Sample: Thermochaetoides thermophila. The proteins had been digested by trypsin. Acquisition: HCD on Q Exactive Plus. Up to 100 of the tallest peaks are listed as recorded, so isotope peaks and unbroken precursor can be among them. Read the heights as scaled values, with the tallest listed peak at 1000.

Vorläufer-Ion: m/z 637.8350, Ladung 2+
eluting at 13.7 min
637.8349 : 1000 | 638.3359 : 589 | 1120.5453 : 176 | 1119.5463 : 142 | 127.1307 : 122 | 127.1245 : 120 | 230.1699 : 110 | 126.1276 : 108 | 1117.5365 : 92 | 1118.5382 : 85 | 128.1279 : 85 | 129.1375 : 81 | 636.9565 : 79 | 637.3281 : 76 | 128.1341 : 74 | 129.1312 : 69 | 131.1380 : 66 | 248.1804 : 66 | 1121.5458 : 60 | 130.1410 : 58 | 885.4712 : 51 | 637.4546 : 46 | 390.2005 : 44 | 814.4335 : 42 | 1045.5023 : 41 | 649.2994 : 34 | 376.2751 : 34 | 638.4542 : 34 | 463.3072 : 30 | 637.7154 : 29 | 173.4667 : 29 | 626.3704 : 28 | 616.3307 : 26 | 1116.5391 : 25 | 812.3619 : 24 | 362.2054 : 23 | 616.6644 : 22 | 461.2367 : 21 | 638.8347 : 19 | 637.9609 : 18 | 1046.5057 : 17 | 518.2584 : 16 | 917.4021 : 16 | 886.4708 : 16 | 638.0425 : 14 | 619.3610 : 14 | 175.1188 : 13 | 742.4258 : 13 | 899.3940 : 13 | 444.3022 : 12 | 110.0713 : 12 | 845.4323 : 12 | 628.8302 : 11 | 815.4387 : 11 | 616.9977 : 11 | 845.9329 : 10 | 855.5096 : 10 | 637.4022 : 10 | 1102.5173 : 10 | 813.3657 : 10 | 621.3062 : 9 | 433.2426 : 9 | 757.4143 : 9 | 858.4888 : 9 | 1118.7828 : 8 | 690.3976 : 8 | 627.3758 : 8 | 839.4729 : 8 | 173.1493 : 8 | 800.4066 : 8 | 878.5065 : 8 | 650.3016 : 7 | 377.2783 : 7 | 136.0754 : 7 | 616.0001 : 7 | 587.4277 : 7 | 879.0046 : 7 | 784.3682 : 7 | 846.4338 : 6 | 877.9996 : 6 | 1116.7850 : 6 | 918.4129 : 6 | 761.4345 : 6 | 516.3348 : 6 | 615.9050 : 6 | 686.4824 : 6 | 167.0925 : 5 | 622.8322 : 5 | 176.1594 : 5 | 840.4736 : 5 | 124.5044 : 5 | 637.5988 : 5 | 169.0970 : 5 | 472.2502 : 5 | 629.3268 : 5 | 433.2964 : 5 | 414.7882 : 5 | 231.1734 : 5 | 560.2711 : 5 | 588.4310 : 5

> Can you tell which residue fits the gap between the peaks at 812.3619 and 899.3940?
The spacing of 87.0321 matches serine (S), whose residue mass is 87.0320.

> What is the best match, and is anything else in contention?
[TMT6plex]-C[Carbamidomethyl]AGMYSK[TMT6plex]
How sure: 99%

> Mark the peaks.
tag reporter 126.1276 | tag reporter 127.1245 | tag reporter 127.1307 | tag reporter 128.1279 | tag reporter 128.1341 | tag reporter 129.1312 | tag reporter 129.1375 | tag reporter 130.1410 | tag reporter 131.1380 | Y immonium 136.0754 | cleaved tag 230.1699 | cleaved tag M+1 231.1734 | a1+ 362.2054 | y1+ 376.2751 | y1+ M+1 377.2783 | b1+ 390.2005 | a2+ 433.2426 | b2+ 461.2367 | y2+ 463.3072 | b3+ 518.2584 | a4+ 621.3062 | y3+ 626.3704 | y3+ M+1 627.3758 | parent-H2O++ 628.8302 | parent-H2O++ M+1 629.3268 | parent++ 637.8349 | parent++ M+1 638.3359 | parent++ M+2 638.8347 | b4+ 649.2994 | b4+ M+1 650.3016 | y4+ 757.4143 | a5+ 784.3682 | b5+ 812.3619 | b5+ M+1 813.3657 | y5+ 814.4335 | y5+ M+1 815.4387 | y6+ 885.4712 | y6+ M+1 886.4708 | b6+ 899.3940

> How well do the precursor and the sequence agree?
Referenced to the computed m/z of 637.8355, the error is -0.8 ppm.